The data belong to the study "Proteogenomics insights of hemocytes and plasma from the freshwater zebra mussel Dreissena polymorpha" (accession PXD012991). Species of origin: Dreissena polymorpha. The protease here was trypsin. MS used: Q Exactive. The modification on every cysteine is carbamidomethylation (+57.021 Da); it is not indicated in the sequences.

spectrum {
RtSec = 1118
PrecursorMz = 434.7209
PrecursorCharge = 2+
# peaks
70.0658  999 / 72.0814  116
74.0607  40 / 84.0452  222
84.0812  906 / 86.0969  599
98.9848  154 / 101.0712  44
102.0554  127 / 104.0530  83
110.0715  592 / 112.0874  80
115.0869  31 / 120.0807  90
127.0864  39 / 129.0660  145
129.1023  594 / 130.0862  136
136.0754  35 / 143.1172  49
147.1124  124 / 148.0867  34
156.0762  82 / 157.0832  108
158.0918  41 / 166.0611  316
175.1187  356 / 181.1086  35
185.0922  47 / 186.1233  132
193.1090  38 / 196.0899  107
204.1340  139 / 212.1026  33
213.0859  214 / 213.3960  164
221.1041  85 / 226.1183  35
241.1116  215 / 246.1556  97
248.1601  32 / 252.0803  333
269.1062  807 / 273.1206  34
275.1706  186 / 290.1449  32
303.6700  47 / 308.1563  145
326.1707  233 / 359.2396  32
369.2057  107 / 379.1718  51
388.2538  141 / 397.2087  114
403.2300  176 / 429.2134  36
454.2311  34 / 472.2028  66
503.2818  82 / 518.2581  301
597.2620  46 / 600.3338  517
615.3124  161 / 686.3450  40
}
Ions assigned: {"147.1124": "y(1)", "204.1340": "y(2)", "275.1706": "y(3)", "388.2538": "y(4)", "503.2818": "y(5)", "600.3338": "y(6)", "269.1062": "b(2)", "129.1023": "y(1)-H2O", "130.0862": "y(1)-NH3", "186.1233": "y(2)-H2O", "241.1116": "a(2)", "101.0712": "int. AG-CO", "129.0660": "int. AG", "185.0922": "int. PD-CO", "213.0859": "int. PD", "326.1707": "int. PDL", "397.2087": "int. PDLA", "454.2311": "int. PDLAG", "70.0658": "P immonium", "84.0812": "K-NH3 immonium", "86.0969": "L/I immonium", "104.0530": "M immonium", "110.0715": "H immonium"}
Leading candidate: MHPDLAGK [secure, 99%]
Modified residues: none; Monoisotopic mass: 867.4273 Da; Share of listed intensity explained: 63%; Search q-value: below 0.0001